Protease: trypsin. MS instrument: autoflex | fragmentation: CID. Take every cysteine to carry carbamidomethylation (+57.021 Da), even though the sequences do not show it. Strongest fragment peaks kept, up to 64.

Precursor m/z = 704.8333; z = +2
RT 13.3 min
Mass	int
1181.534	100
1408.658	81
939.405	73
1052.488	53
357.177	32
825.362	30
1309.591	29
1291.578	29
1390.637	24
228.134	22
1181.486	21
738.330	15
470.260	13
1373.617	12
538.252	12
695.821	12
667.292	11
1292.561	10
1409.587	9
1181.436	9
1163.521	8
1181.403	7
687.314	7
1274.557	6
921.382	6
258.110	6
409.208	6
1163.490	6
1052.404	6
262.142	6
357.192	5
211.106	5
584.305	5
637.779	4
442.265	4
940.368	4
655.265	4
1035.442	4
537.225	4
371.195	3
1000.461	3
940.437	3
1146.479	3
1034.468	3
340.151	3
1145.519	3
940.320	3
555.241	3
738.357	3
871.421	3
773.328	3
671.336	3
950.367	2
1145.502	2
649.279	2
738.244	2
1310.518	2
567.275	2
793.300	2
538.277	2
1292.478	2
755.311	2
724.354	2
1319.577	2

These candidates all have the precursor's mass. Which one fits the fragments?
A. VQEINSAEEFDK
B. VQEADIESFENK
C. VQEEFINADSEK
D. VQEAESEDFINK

A
In terms of matched b and y ions, the counts are 17 for A, 5 for B, 5 for C and 7 for D.

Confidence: 99%
Ion assignments:
| m/z | ion |
|---|---|
| 262.142 | y2 |
| 409.208 | y3 |
| 538.252 | y4 |
| 667.292 | y5 |
| 738.330 | y6 |
| 825.362 | y7 |
| 939.405 | y8 |
| 1052.488 | y9 |
| 1181.534 | y10 |
| 1309.591 | y11 |
| 228.134 | b2 |
| 357.177 | b3 |
| 470.260 | b4 |
| 584.305 | b5 |
| 671.336 | b6 |
| 871.421 | b8 |
| 1000.461 | b9 |
| 649.279 | y5-H2O |
| 1163.521 | y10-H2O |
| 1291.578 | y11-H2O |
| 1292.561 | y11-NH3 |
| 211.106 | b2-NH3 |
| 340.151 | b3-NH3 |
| 567.275 | b5-NH3 |
| 442.265 | a4 |
| 695.821 | prec-H2O 2+ |
| 1408.658 | prec |
| 258.110 | internal-QE |
| 371.195 | internal-QEI |